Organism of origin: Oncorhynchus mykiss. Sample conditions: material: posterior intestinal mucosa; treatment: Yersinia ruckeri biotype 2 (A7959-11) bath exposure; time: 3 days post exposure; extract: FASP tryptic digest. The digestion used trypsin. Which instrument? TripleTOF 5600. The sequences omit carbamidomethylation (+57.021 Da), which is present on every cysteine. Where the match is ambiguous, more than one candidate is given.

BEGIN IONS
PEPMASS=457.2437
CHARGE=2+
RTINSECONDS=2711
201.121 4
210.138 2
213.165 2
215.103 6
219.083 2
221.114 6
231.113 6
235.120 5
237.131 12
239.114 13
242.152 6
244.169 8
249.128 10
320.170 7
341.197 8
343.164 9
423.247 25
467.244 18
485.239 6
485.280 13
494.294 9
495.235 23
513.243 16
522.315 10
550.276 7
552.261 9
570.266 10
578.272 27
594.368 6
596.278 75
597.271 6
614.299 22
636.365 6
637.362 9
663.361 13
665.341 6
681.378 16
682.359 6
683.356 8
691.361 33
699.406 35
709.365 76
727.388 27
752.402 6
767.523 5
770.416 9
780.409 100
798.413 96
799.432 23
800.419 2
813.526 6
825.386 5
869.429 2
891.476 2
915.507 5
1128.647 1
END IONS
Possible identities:
1. EFVHTLAP (0.98)
Mods: none | Elemental formula: C43H64N10O12 | Precursor error: +2.5 ppm | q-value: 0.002 | Observed mass: 912.473 Da
Fragment ions: 239.11 [internal HT] | 249.13 [a2] | 495.24 [b4-H2O] | 513.24 [b4] | 596.28 [b5-H2O] | 614.30 [b5] | 637.36 [y6] | 709.37 [b6-H2O] | 727.39 [b6] | 770.42 [a7] | 780.41 [b7-H2O] | 798.41 [b7]